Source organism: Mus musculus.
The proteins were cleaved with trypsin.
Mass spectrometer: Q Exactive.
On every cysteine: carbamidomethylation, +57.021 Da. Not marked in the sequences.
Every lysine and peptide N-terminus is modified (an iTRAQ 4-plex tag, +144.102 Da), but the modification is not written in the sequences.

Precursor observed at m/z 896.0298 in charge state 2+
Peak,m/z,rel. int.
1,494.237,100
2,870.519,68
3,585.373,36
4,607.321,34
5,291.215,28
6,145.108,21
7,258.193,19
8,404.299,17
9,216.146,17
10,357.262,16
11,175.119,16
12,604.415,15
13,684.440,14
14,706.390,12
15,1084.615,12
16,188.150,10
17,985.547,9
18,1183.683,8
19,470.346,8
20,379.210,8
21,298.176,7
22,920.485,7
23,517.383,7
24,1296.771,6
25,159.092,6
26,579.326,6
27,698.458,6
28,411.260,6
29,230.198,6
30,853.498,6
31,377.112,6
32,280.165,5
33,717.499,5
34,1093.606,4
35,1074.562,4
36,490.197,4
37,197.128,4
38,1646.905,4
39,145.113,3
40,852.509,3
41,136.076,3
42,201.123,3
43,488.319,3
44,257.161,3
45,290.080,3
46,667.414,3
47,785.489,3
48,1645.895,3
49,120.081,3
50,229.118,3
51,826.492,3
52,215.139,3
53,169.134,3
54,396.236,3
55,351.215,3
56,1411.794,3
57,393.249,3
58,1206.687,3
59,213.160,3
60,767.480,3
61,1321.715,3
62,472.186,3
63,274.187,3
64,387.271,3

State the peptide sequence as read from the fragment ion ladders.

The precursor's neutral mass is 1790.045 Da, given m/z 896.0298 and charge 2+.

Starting from water plus a proton (19.018), the y series reads from the C-terminus:
y1 291.215: +272.197 = K(+144.10)
y2 404.299: +113.084 = L/I
y3 517.383: +113.084 = L/I
y4 604.415: +87.032 = S
y5 717.499: +113.084 = L/I
y(n) 1093.606: +376.107 = a gap of unknown composition
y(n) 1206.687: +113.081 = L/I
y(n) 1321.715: +115.028 = D
Remaining mass between the last y ion and MH+: 469.34 = a gap of unknown composition

b series, N-terminal end first, starting from the mass of a proton (1.007):
b1 258.193: +257.186 = L/I with the terminal +144.10
b2 357.262: +99.069 = V
b3 470.346: +113.084 = L/I
b4 585.373: +115.027 = D
b5 698.458: +113.085 = L/I
b6 785.489: +87.031 = S
b8 1074.562: +289.073 = possibly C(+57.02) + E

So far the sequence reads LVLDLS[289.073 Da]LSLLK, with masses in place of the unread parts. L stands for leucine or isoleucine, which have the same mass.

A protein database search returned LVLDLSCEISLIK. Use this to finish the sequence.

- C[Carbamidomethyl]E: calculated 289.073, observed 289.073
Calculated mass 1790.047 Da; observed 1790.045 Da.

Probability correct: 0.99
Interpreted peaks: 145.108: tag ion, 230.198: a1, 258.193: b1, 274.187: y1-NH3, 291.215: y1, 357.262: b2, 377.112: int. SCE, 387.271: y2-NH3, 404.299: y2, 470.346: b3, 490.197: int. LSCE, 517.383: y3, 585.373: b4, 604.415: y4, 698.458: b5, 717.499: y5, 767.480: b6-H2O, 785.489: b6, 1074.562: b8, 1093.606: y8, 1206.687: y9, 1321.715: y10